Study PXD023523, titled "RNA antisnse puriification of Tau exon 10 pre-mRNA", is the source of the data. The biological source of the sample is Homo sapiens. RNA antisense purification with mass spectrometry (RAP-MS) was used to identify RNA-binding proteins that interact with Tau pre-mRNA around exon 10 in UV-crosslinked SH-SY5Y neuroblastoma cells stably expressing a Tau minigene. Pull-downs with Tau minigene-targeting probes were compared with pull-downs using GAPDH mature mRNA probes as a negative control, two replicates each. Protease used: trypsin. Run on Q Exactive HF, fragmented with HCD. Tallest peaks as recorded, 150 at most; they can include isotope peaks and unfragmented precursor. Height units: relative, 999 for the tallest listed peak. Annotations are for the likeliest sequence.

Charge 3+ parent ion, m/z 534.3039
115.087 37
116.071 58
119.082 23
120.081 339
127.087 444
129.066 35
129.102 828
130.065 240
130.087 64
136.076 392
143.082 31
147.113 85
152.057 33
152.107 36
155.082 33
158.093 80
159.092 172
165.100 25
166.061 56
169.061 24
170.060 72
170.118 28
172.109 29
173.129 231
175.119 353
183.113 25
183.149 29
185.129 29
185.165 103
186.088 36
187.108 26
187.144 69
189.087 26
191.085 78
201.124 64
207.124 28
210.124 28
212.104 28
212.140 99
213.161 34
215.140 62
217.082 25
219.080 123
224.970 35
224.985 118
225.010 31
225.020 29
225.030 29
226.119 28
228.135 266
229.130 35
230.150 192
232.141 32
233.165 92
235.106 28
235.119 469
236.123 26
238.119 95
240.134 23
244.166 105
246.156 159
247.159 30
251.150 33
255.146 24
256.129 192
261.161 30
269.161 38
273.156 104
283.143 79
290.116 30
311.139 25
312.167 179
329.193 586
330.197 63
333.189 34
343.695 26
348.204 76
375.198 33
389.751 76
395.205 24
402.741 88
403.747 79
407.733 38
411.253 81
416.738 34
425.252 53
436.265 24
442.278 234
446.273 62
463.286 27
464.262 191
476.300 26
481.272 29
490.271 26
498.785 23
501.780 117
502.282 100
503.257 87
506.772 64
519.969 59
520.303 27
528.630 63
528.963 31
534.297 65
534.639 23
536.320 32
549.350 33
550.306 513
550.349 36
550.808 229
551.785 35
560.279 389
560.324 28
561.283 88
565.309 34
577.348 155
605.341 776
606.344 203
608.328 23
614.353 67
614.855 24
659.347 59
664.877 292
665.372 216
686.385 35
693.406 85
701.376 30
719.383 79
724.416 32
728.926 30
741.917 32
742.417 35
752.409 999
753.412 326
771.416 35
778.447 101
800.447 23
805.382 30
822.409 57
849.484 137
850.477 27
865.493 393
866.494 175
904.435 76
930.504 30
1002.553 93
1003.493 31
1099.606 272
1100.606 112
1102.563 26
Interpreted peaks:
120.08 Imm-F
127.09 int. PG-CO
136.08 Imm-Y
155.08 int. PG
158.09 y1-NH3
165.10 y3(2+)
175.12 y1
207.12 int. PH-CO
212.14 int. TK-H2O
230.15 int. TK
232.14 y2
233.17 int. LF-CO
235.12 int. PH
236.12 int. PH+i
251.15 int. HL
255.15 b2-H2O
256.13 b2-NH3
261.16 int. LF
273.16 b2
283.14 int. FY-CO
311.14 int. FY
312.17 y3-NH3
329.19 y3
330.20 y3+i
348.20 int. PHL
416.74 b7-NH3(2+)
425.25 b7(2+)
442.28 y4
464.26 int. TKPH
476.30 int. KPHL
490.27 b8-NH3(2+)
498.79 b8(2+)
501.78 y8(2+)
502.28 y8(2+)+i
528.63 parent-NH3(3+)
528.96 parent-NH3(3+)+i
550.31 y9(2+)
550.81 y9(2+)+i
561.28 int. HLFY
605.34 y5
606.34 y5+i
614.35 y10(2+)
614.86 y10(2+)+i
664.88 y11(2+)
719.38 b6-NH3
741.92 y12-NH3(2+)
742.42 y12-NH3(2+)+i
752.41 y6
753.41 y6+i
771.42 int. PHLFYI
865.49 y7
866.49 y7+i
1002.55 y8
1099.61 y9
1100.61 y9+i
First choice: TK(+43.01)TKPHLFYIPGR, 65%; alternatively (+43.01)-TKTKPHLFYIPGR, 20%
Taxon: Homo sapiens; Measured neutral mass: 1599.890 Da